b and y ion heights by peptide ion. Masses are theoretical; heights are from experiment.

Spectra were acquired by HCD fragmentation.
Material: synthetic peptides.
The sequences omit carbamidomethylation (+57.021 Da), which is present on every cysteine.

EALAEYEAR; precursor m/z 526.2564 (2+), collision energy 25
175.119, 4 (y1);
201.087, 53 (b2);
246.156, 15 (y2);
269.635, 1 (y4^2);
314.171, 23 (b3);
334.156, 1 (y5^2);
369.674, 8 (y6^2);
375.199, 19 (y3);
385.208, 5 (b4);
426.217, 23 (y7^2);
461.735, 1 (y8^2);
514.251, 2 (b5);
538.262, 80 (y4);
667.305, 94 (y5);
677.314, 1 (b6);
738.342, 100 (y6);
806.357, 1 (b7);
851.426, 34 (y7);
922.463, 3 (y8)

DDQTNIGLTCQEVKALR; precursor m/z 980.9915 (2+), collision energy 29
175.119, 14 (y1);
231.061, 4 (b2);
288.203, 5 (y2);
359.120, 16 (b3);
359.240, 16 (y3);
460.167, 15 (b4);
487.335, 12 (y4);
552.795, 2 (y9^2);
574.210, 10 (b5);
586.404, 9 (y5);
637.848, 8 (y11^2);
687.294, 21 (b6);
694.390, 8 (y12^2);
715.446, 5 (y6);
744.316, 3 (b7);
751.411, 10 (y13^2);
801.935, 9 (y14^2);
843.505, 6 (y7);
865.965, 12 (y15^2);
923.478, 6 (y16^2);
958.448, 2 (b9);
1003.535, 17 (y8);
1104.583, 36 (y9);
1217.667, 11 (y10);
1274.688, 100 (y11);
1387.773, 17 (y12);
1501.816, 10 (y13);
1602.863, 5 (y14);
1673.780, 2 (b15)

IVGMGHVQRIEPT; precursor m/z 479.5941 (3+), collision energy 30
120.066, 33 (y1);
213.160, 19 (b2);
217.118, 74 (y2);
270.181, 4 (b3);
421.740, 2 (y7^2);
489.769, 3 (b9^2);
490.270, 21 (y8^2);
518.780, 17 (y9^2);
584.301, 7 (y10^2);
610.832, 4 (b11^2);
612.811, 100 (y11^2);
615.346, 6 (y5);
659.358, 3 (b12^2);
662.346, 45 (y12^2);
743.405, 22 (y6);
842.473, 22 (y7);
978.530, 2 (b9);
979.532, 3 (y8);
1036.553, 3 (y9)

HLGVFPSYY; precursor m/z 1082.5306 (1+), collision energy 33
182.081, 2 (y1);
251.150, 100 (b2);
308.172, 53 (b3);
345.145, 20 (y2);
407.240, 87 (b4);
432.177, 5 (y3);
529.229, 46 (y4);
554.309, 64 (b5);
651.361, 3 (b6);
676.298, 21 (y5);
738.393, 3 (b7)

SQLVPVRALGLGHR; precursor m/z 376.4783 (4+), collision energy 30
156.593, 3 (y2^2);
175.119, 15 (y1);
185.103, 4 (y3^2);
216.098, 14 (b2);
241.645, 2 (y4^2);
270.156, 1 (y5^2);
329.182, 3 (b3);
359.221, 22 (y10^3);
369.199, 17 (y3);
440.267, 4 (y8^2);
482.283, 2 (y4);
489.801, 10 (y9^2);
538.328, 100 (y10^2);
587.862, 5 (y11^2);
652.389, 2 (y6);
723.426, 3 (y7)

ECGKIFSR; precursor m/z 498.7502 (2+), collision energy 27
175.119, 13 (y1);
262.151, 22 (y2);
290.081, 25 (b2);
325.703, 6 (y5^2);
347.102, 4 (b3);
354.214, 18 (y6^2);
409.219, 84 (y3);
434.229, 91 (y7^2);
475.197, 3 (b4);
522.303, 100 (y4);
588.281, 8 (b5);
650.398, 15 (y5);
707.420, 99 (y6);
735.349, 3 (b6);
822.381, 2 (b7);
867.451, 3 (y7)

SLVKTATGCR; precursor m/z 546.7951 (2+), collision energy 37
175.119, 8 (y1);
201.123, 50 (b2);
300.192, 4 (b3);
335.150, 1 (y2);
392.171, 5 (y3);
397.203, 18 (y7^2);
428.287, 1 (b4);
446.737, 5 (y8^2);
493.219, 12 (y4);
503.279, 1 (y9^2);
529.334, 3 (b5);
564.256, 34 (y5);
600.372, 1 (b6);
665.304, 100 (y6);
793.398, 55 (y7);
892.467, 22 (y8);
1005.551, 1 (y9)

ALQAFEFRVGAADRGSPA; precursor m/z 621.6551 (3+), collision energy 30
185.128, 18 (b2);
187.108, 17 (y2);
274.140, 1 (y3);
313.187, 17 (b3);
384.224, 6 (b4);
487.262, 4 (y5);
528.781, 4 (y11^2);
531.293, 1 (b5);
602.315, 31 (y12^2);
660.335, 1 (b6);
666.836, 25 (y13^2);
673.326, 3 (y7);
740.371, 58 (y14^2);
744.363, 3 (y8);
775.889, 100 (y15^2);
801.385, 5 (y9);
838.929, 2 (b16^2);
839.918, 70 (y16^2);
896.460, 1 (y17^2);
900.453, 3 (y10)

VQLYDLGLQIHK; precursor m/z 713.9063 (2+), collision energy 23
147.113, 12 (y1);
228.134, 100 (b2);
284.172, 16 (y2);
341.218, 45 (b3);
397.256, 10 (y3);
504.282, 8 (b4);
525.314, 12 (y4);
543.801, 3 (y9^2);
600.343, 45 (y10^2);
619.309, 12 (b5);
638.398, 7 (y5);
640.854, 4 (b11^2);
664.372, 27 (y11^2);
695.420, 35 (y6);
732.393, 11 (b6);
789.414, 5 (b7);
808.504, 22 (y7);
902.498, 5 (b8);
923.531, 39 (y8);
1030.557, 5 (b9);
1086.594, 58 (y9);
1143.641, 7 (b10);
1199.678, 85 (y10);
1280.700, 11 (b11);
1327.737, 1 (y11)

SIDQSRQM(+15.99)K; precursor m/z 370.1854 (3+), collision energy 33
147.113, 61 (y1);
201.123, 38 (b2);
294.148, 16 (y2);
333.174, 15 (y5^2);
397.203, 37 (y6^2);
454.716, 100 (y7^2);
511.258, 5 (y8^2);
578.308, 14 (y4);
665.340, 85 (y5);
793.398, 9 (y6);
908.425, 17 (y7)

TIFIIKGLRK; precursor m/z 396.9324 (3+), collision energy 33
147.113, 3 (y1);
215.139, 14 (b2);
237.163, 2 (y4^2);
301.211, 11 (y5^2);
303.214, 2 (y2);
357.753, 22 (y6^2);
362.207, 3 (b3);
414.295, 14 (y7^2);
416.298, 3 (y3);
473.319, 86 (y4);
487.829, 39 (y8^2);
544.371, 4 (y9^2);
601.414, 77 (y5);
714.498, 100 (y6);
827.583, 14 (y7);
974.651, 2 (y8)

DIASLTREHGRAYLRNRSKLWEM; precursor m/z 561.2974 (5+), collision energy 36
150.058, 100 (y1);
229.118, 88 (b2);
279.101, 6 (y2);
300.155, 6 (b3);
379.214, 1 (b7^2);
465.180, 2 (y3);
475.250, 1 (y7^2);
540.775, 1 (b10^2);
574.979, 2 (y13^3);
580.648, 8 (b15^3);
593.986, 3 (y14^3);
601.319, 6 (b6);
618.662, 2 (b16^3);
618.826, 3 (b11^2);
639.672, 44 (y15^3);
682.687, 4 (y16^3);
706.359, 2 (y5);
742.405, 3 (b19^3);
748.396, 3 (y11^2);
757.420, 10 (b7);
780.100, 10 (b20^3);
783.914, 5 (y12^2)